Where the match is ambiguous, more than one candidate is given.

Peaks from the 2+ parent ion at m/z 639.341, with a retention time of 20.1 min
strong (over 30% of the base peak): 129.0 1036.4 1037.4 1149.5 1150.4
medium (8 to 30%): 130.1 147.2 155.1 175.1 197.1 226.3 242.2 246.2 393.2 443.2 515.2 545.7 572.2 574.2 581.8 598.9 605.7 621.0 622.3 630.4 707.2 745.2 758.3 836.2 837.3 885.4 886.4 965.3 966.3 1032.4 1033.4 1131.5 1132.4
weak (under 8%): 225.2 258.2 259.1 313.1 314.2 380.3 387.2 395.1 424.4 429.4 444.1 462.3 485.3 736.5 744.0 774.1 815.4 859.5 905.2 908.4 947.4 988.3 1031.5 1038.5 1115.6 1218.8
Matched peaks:
ion	m/z
y1 +K	147.2
y2 +V	246.2
y3 +F	393.2
y6 +GEQ	707.2
y7 +E	836.2
y8 +E	965.3
y9 +A	1036.4
y10 +L	1149.5
b2 +KL	242.2
b3 +A	313.1
b8	885.4
b8++	443.2
b9 +F	1032.4
b10 +V	1131.5
y1-H2O	129.0
y8-H2O	947.4
y10-NH3	1132.4
b2-NH3	225.2
parent-H2O++	630.4
y7 M+1	837.3
y8 M+1	966.3
b9 M+1	1033.4
Proposed peptide: KLAEEGEQFVK [firm]
Monoisotopic mass: 1276.6663 Da; Cleavages seen: 8 of 10; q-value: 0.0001; Source protein: Sterol carrier protein 2-like (LOC108715604, A0A8J1KJD2); Taxon: Xenopus laevis; Neutral mass: 1276.667 Da

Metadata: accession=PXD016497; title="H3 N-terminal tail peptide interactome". The sample analysed here came from Xenopus laevis. Conditions of this sample: material: egg extract; extract: biotinylated H3.3 N-terminal tail peptide pull-down, streptavidin beads. Digest: trypsin. MS/MS on Orbitrap Fusion, fragmentation by HCD. Fragment m/z values are accurate only to about 0.5.